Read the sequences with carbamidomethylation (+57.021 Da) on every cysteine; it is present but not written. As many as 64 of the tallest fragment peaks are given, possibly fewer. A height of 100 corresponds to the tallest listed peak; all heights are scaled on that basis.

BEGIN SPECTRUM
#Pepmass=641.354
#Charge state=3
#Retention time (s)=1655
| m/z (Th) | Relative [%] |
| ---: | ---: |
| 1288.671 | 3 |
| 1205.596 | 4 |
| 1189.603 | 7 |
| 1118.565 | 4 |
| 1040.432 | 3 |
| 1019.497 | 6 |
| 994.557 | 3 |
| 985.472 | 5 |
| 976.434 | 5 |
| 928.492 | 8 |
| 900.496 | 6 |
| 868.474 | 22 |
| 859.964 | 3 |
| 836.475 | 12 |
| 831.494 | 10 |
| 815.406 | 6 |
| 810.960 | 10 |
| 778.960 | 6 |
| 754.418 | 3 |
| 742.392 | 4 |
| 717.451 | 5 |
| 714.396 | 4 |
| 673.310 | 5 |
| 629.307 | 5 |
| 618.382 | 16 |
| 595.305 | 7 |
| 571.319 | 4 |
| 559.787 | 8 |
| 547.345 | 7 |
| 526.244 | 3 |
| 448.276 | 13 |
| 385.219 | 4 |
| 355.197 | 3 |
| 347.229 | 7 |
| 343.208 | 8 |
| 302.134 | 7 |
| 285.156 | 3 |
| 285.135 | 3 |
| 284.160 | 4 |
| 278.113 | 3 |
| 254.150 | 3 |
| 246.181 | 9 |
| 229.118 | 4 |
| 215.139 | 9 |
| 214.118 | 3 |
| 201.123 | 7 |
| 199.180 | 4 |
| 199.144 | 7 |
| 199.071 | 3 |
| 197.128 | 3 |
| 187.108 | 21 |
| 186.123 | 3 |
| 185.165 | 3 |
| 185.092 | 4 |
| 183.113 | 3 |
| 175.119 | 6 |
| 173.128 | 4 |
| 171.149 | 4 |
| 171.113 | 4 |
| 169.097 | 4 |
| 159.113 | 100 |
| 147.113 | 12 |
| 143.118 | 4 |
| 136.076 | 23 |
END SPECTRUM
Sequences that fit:
#1 SVDIRPM[+15.9949]IYNVAVTTVK | very strong
PTMs: oxidation on M7
Chemical formula: C85H144N22O26S
Calculated monoisotopic mass: 1921.0343 Da
Intensity explained: 73%
Backbone bonds with an ion: 14 of 16
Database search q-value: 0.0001
Precursor neutral mass: 1921.040 Da
Fragment annotation:
* 136.076 = Imm-Y
* 143.118 = internal-VA-CO
* 147.113 = y1
* 159.113 = a2
* 169.097 = b2-H2O
* 171.113 = internal-VA
* 173.128 = internal-VT-CO
* 183.113 = internal-VT-H2O
* 186.123 = internal-NV-CO
* 187.108 = b2
* 201.123 = internal-VT
* 214.118 = internal-NV
* 229.118 = internal-DI
* 246.181 = y2
* 278.113 = internal-YN
* 285.156 = internal-NVA
* 302.134 = b3
* 347.229 = y3
* 385.219 = internal-DIR
* 448.276 = y4
* 547.345 = y5
* 571.319 = b5
* 618.382 = y6
* 717.451 = y7
* 754.418 = y13^2
* 778.960 = y14-CH4SO^2
* 810.960 = y14^2
* 815.406 = b7
* 831.494 = y8
* 836.475 = y15-CH4SO^2
* 859.964 = y15-NH3^2
* 868.474 = y15^2
* 900.496 = a8
* 928.492 = b8
* 994.557 = y9
* 1205.596 = b10

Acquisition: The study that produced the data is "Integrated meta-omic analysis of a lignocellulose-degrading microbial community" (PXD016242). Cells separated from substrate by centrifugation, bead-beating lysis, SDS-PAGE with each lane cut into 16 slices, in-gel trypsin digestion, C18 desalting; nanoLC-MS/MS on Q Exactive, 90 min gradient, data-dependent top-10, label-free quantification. Enzymatic digestion was performed using trypsin. MS/MS on Q Exactive, fragmentation by HCD.